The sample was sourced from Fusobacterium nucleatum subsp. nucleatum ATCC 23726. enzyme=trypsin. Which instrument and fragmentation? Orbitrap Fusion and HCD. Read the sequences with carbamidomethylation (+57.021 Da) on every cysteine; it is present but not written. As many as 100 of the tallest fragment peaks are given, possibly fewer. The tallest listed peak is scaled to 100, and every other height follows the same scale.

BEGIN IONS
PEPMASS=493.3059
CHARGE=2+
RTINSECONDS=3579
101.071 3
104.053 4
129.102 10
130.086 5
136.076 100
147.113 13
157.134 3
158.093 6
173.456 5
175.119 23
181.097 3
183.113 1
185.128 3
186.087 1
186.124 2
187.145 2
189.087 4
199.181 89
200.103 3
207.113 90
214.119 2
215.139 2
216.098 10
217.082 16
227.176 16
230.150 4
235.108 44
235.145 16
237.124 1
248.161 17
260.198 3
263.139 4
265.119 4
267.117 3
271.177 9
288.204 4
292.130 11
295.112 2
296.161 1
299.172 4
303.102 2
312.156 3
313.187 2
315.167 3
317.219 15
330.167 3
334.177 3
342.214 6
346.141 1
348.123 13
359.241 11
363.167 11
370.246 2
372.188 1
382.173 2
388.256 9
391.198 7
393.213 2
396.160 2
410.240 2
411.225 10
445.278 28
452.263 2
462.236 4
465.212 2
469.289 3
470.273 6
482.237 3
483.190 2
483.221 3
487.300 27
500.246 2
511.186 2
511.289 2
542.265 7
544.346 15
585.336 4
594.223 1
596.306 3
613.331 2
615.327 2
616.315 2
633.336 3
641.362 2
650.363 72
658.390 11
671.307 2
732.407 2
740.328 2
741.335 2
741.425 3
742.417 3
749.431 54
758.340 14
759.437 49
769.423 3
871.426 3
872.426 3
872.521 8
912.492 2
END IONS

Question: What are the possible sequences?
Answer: IITNVGAGLK
Conf.: 99%

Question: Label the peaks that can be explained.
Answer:
129.102: y1-H2O
130.086: y1-NH3
147.113: y1
186.087: internal GAG
199.181: a2
227.176: b2
260.198: y2
299.172: internal GAGL
315.167: internal TNV
317.219: y3
370.246: y4-H2O
372.188: internal TNVG
388.256: y4
445.278: y5
544.346: y6
641.362: y7-NH3
658.390: y7
741.425: y8-H2O
742.417: y8-NH3
759.437: y8
872.521: y9
Probably co-isolated: AYVYQAIR [z=2] - y1 175.119, b2 235.108, y2 288.204, b3 334.177, y3 359.241, y4 487.300, y5 650.363, y6 749.431, y7 912.492